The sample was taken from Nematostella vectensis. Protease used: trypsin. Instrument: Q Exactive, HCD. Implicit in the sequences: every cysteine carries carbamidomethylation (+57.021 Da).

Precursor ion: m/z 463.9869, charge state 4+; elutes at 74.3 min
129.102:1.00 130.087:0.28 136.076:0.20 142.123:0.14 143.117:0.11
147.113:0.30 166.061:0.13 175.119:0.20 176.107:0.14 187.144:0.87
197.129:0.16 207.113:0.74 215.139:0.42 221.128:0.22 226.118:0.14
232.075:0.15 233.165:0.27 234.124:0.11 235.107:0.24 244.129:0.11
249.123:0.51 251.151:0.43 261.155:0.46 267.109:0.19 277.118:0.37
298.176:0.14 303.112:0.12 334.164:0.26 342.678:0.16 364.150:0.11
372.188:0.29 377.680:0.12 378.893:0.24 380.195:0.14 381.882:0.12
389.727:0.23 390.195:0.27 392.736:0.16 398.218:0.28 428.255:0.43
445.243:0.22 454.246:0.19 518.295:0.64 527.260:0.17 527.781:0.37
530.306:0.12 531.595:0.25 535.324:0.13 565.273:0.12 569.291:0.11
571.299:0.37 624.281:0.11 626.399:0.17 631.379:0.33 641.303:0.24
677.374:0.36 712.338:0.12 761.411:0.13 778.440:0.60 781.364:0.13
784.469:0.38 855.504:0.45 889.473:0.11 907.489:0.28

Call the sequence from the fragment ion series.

The precursor sits at m/z 463.9869 with charge 4+, so the neutral mass is 1851.918 Da.

With water plus a proton (19.018) as the starting point, the y ladder from the C-terminus reads:
y1 147.113: +128.095 = K
y3 390.195: +243.082 = a mass that would fit D + Q, or E + N, or G + W
y4 518.295: +128.100 = K
y5 631.379: +113.084 = L/I
y6 778.440: +147.061 = F
y7 907.489: +129.049 = E
Final y -> MH+: 945.44 = a gap, left open

Series: b; read from: N-terminus; start: a proton (1.007):
b2 261.155: +260.148 = a mass that would fit F + L/I
b3 398.218: +137.063 = H
b4 527.260: +129.042 = E
b5 641.303: +114.043 = N
b6 712.338: +71.035 = A

The complement of y 907.489 lies 234.11 from b 712.338: a mass that would fit A + Y, or F + S, or H + P

Combined: (260.148 Da)HENA(234.11 Da)EFLK(243.082 Da)K. These steps give only the mass of each gap. Leu and Ile weigh the same, so both are written L.

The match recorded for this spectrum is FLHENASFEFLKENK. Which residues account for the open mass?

FL weighs 260.152, for the gap of 260.148.
SF weighs 234.100, for the gap of 234.11.
EN weighs 243.086, for the gap of 243.082.
Its calculated mass is 1851.916 Da, and the precursor gives 1851.918.

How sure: near certain, 99%
Ions assigned:
147.113  y1
390.195  y3
518.295  y4
631.379  y5
778.440  y6
389.727  y6++
907.489  y7
454.246  y7++
527.781  y8++
571.299  y9++
569.291  y14+++
261.155  b2
398.218  b3
527.260  b4
641.303  b5
712.338  b6
531.595  b13+++
129.102  y1-H2O
130.087  y1-NH3
244.129  y2-NH3
372.188  y3-H2O
761.411  y6-NH3
889.473  y7-H2O
445.243  y7-H2O++
624.281  b5-NH3
781.364  b7-H2O
233.165  a2
207.113  int. SF-CO
235.107  int. SF
249.123  int. FE-CO
251.151  int. LH
267.109  int. HE
277.118  int. FE
364.150  int. SFE
380.195  int. LHE